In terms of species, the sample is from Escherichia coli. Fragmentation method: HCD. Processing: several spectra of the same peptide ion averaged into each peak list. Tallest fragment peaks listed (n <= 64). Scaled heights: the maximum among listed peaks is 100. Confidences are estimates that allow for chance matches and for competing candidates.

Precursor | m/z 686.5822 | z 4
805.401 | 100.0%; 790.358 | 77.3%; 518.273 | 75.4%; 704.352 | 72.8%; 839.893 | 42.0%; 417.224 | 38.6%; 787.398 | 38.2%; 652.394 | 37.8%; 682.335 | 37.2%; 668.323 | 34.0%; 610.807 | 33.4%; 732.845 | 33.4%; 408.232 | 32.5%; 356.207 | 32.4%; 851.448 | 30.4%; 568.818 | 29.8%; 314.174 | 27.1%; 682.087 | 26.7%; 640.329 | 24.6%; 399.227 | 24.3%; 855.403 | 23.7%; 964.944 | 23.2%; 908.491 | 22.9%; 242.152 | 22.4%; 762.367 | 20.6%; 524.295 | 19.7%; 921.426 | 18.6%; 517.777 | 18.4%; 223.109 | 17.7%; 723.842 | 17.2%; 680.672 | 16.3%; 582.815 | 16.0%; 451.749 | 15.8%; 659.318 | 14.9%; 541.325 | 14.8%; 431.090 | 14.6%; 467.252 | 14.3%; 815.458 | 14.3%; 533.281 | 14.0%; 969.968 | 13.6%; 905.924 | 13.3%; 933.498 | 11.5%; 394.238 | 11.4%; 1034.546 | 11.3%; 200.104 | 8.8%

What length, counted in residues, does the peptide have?
Its length is 24 residues.

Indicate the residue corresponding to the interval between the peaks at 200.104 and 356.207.
The residue mass of arginine (R) is 156.101, which matches the gap of 156.103.

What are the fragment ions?
| m/z | ion |
|---|---|
| 200.104 | b2 |
| 356.207 | b3 |
| 399.227 | b7-H2O++ |
| 408.232 | b7++ |
| 417.224 | y4 |
| 451.749 | b8++ |
| 467.252 | y8++ |
| 517.777 | y9++ |
| 518.273 | y5 |
| 524.295 | b5 |
| 533.281 | b9++ |
| 582.815 | b10++ |
| 610.807 | y11++ |
| 640.329 | b11++ |
| 652.394 | b6 |
| 659.318 | y12-H2O++ |
| 668.323 | y12++ |
| 680.672 | b18+++ |
| 682.087 | prec-H2O++++ |
| 682.335 | prec-NH3++++ |
| 704.352 | y6 |
| 723.842 | y13-H2O++ |
| 732.845 | y13++ |
| 762.367 | b13++ |
| 787.398 | y7-H2O |
| 790.358 | y14++ |
| 805.401 | y7 |
| 815.458 | b7 |
| 839.893 | y15++ |
| 855.403 | b15++ |
| 905.924 | b16++ |
| 921.426 | y16++ |
| 933.498 | y8 |
| 964.944 | y17++ |
| 969.968 | b17++ |
| 1034.546 | y9 |

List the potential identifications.
AQRPAKYSYVDEN(+0.98)GETKTWTGQGR, high, 99%